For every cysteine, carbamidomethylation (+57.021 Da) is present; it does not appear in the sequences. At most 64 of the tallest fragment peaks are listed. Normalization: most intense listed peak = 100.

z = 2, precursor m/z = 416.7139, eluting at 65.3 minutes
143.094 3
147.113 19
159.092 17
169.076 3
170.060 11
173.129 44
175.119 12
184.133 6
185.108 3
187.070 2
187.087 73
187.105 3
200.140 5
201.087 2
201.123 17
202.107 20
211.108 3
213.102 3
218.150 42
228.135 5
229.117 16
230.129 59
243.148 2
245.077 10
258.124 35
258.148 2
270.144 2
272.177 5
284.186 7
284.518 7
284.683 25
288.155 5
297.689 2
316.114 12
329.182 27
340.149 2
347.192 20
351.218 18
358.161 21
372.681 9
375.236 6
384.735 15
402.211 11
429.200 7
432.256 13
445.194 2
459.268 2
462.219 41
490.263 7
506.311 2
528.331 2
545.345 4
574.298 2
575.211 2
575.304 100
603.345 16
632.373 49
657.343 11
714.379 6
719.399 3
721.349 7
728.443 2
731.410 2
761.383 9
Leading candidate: AWIDEAK, probability 99%
Explained intensity: 53% | Organism: Bdellovibrio bacteriovorus | Measured neutral mass: 831.413 Da | Residues the ladder does not order: none
Matched peaks:
m/z 147.113: y1
m/z 159.092: imm W
m/z 200.140: y2-18
m/z 201.087: int EA
m/z 201.123: y2-17
m/z 218.150: y2
m/z 229.117: int ID
m/z 230.129: a2
m/z 245.077: int DE
m/z 258.124: b2
m/z 288.155: y5^2+
m/z 316.114: int DEA
m/z 329.182: y3-18
m/z 340.149: int IDE-18
m/z 347.192: y3
m/z 358.161: int IDE
m/z 372.681: y6-17^2+
m/z 429.200: int IDEA
m/z 445.194: y4-17
m/z 462.219: y4
m/z 575.304: y5
m/z 761.383: y6
Likely interfering peptide: VQLDSLR (2+, m/z 415.74): y1 175.119, b2 228.135, y3 375.236, y4 490.263, y5 603.345, y6 731.410

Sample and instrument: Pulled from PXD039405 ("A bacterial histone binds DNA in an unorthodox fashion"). Conditions of this sample: organism: Bdellovibrio bacteriovorus; material: cells; extract: whole cell extract; method: Q Exactive, HCD, 120 min gradient. The protease here was trypsin. Dissociation method: HCD.